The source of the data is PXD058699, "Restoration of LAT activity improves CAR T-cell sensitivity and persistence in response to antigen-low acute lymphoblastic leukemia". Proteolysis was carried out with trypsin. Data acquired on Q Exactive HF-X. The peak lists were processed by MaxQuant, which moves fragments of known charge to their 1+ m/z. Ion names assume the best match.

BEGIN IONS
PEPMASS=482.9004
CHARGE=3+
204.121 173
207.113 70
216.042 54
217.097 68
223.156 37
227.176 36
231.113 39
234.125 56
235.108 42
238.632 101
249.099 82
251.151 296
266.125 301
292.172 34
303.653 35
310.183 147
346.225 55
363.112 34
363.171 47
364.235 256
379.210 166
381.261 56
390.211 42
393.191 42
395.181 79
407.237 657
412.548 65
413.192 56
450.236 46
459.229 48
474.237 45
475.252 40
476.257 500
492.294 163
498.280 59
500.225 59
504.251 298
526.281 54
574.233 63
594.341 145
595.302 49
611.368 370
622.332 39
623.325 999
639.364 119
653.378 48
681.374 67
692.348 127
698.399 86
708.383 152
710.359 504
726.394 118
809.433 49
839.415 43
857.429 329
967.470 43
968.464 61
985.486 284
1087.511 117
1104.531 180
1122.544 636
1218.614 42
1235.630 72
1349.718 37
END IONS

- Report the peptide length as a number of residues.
  Its length is 11 residues.

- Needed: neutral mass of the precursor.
  Evaluating 3 × (m/z − 1.00728) gives 1445.679 Da.

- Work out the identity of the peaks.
  623.325 = y5-H3PO4; 407.237 = y3; 1122.544 = y9-H3PO4; 710.359 = y6-H3PO4; 476.257 = y4-H3PO4; 611.368 = a5; 857.429 = y7-H3PO4; 266.125 = internal HQ; 251.151 = internal LH; 985.486 = y8-H3PO4; 364.235 = b3; 204.121 = y3++; 379.210 = internal LHQ; 492.294 = b4; 708.383 = b6-H2O; 310.183 = y2; 639.364 = b5; 726.394 = b6; 238.632 = y4-H3PO4++; 698.399 = a6; 1235.630 = y10-H3PO4; 207.113 = internal FS-CO; 217.097 = internal FS-H2O; 574.233 = y4; 500.225 = internal HQFS; 413.192 = internal HQF; 346.225 = b3-H2O; 526.281 = internal LHQF; 390.211 = y3-NH3; 235.108 = internal FS; 622.332 = b5-NH3; 223.156 = internal LH-CO; 227.176 = b2; 292.172 = y2-H2O

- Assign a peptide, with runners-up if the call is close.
  LLHQFSFS[Phospho]PER[Label:13C(6)] (99%)

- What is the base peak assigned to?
  The identity of the m/z 623.325 peak is y5-H3PO4: the last 5 residues (FSPER), charge 1+ after loss of phosphoric acid.

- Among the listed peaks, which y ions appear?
  y2, y3 and y4.

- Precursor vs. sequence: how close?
  With a calculated m/z of 482.9006, the error comes to -0.4 ppm.

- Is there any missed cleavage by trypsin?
  None.